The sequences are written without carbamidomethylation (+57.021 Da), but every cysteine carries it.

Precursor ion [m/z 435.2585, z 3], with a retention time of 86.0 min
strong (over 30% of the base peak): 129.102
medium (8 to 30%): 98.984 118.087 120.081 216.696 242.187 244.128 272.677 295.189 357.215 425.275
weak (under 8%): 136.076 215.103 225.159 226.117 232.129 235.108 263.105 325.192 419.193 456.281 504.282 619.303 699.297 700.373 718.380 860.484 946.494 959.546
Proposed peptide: LKDFLDKVLNV [high, 98%]
Modified residues: none
Theoretical neutral mass: 1302.7547 Da
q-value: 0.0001
Source protein: Amino acid ABC transporter ATP-binding protein (IGS65_004090, A0AAX1K593)
Position in protein: 236-246
Organism: Streptococcus mutans
Measured neutral mass: 1302.754 Da
Order not shown by the fragments: L1-K2, L5-K7
Annotated peaks: 118.087 [y1+], 120.081 [F immonium], 215.103 [y2-NH3+], 225.159 [b2-NH3+], 232.129 [y2+], 242.187 [b2+], 244.128 [b4-NH3++], 357.215 [b3+], 456.281 [int(LDKV)], 504.282 [b4+], 860.484 [b7+], 959.546 [b8+]

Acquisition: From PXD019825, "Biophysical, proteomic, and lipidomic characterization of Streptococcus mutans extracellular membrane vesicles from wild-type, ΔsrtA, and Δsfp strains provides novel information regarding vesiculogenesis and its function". The analysed material came from Streptococcus mutans serotype C. Enzyme used for proteolysis: trypsin. Spectra from Q Exactive HF.